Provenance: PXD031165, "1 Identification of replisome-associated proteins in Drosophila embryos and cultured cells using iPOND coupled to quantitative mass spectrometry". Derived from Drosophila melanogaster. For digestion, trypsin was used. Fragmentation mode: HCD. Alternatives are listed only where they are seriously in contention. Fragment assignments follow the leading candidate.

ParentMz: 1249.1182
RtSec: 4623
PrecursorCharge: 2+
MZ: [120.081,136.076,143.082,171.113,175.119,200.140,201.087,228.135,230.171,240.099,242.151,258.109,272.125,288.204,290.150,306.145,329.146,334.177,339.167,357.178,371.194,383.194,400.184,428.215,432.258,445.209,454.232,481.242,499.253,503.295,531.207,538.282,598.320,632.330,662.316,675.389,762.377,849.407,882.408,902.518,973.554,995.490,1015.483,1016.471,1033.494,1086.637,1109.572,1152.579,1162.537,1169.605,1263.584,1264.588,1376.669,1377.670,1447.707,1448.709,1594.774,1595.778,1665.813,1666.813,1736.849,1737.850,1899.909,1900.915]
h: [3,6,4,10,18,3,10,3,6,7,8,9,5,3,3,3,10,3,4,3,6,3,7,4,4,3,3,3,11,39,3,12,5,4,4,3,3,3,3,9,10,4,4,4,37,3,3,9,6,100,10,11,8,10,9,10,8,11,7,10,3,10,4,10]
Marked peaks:
175.12 y1
288.20 y2
432.26 y4
503.30 y5
762.38 y8
849.41 y9
1033.49 y11
1162.54 y12
1263.58 y13
1376.67 y14
1447.71 y15
1594.77 y16
1665.81 y17
1736.85 y18
1899.91 y19
171.11 b2
242.15 b3
371.19 b4
499.25 b5
598.32 b6
1015.48 y11-H2O
1016.47 y11-NH3
481.24 b5-H2O
272.13 internal AAE
290.15 internal AAF
306.15 internal YAA
329.15 internal AEQ
334.18 internal VYA
339.17 internal EQV-H2O
357.18 internal EQV
400.18 internal AAEQ
428.22 internal AEQV
531.21 internal PSSGSD
120.08 imm F
136.08 imm Y
1264.59 y13 iso1
1377.67 y14 iso1
1448.71 y15 iso1
1595.78 y16 iso1
1666.81 y17 iso1
Peptide candidates:
1. VAAEQVYAAFALTEPSSGSDAGSIR 0.99
Modifications: none
Monoisotopic mass: 2496.2132 Da
Mass error: +3.4 ppm
Share of listed intensity explained: 57%
Bonds covered: 19 of 24
Measured neutral mass: 2496.222 Da